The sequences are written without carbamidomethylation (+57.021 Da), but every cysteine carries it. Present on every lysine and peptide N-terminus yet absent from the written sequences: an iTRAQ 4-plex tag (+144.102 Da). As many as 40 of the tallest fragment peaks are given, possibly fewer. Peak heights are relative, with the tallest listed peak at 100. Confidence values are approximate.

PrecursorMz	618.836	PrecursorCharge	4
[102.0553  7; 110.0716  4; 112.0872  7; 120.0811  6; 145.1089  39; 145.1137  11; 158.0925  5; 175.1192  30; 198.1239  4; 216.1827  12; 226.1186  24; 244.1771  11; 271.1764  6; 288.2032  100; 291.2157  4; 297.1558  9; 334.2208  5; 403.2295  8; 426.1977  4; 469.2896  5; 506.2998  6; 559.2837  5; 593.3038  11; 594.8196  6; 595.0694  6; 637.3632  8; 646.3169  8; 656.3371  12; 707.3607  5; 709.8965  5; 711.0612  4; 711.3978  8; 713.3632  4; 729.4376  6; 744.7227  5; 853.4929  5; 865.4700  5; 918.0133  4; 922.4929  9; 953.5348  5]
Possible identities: {"VPQAEGPPKRVS[+79.9663]LVGADDLR": "90%"}
PTMs: phosphorylation on S12
Molecular formula: C99[13C]6H179N30[15N]2O34P
Share of listed intensity explained: 69%
Bond coverage: 6 of 19
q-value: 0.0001
From protein: Protein scribble homolog (Scrib, Q80U72)
Residues: 1378-1397
Stretches of unproven order: P2-Q3, A4-V14, G15-D17
Peak assignments:
102.06  imm(E)
112.09  imm(R-17)
145.11  intact tag
158.09  y1-17
175.12  y1
198.12  int. PQ-28
216.18  a1
226.12  int. PQ
244.18  b1
271.18  y2-17
288.20  y2
297.16  int. PQA
403.23  y3
426.20  int. PQAE
469.29  b3
646.32  y6
853.49  y15-98^2
918.01  y16-98^2
953.53  y17-98^2

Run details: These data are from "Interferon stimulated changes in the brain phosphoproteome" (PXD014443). The sample is from Mus musculus. Experimental condition: material: primary astrocytes; extract: singly phosphorylated peptides; fraction: 2. The peptides come from proteins digested with trypsin. Instrument | Q Exactive.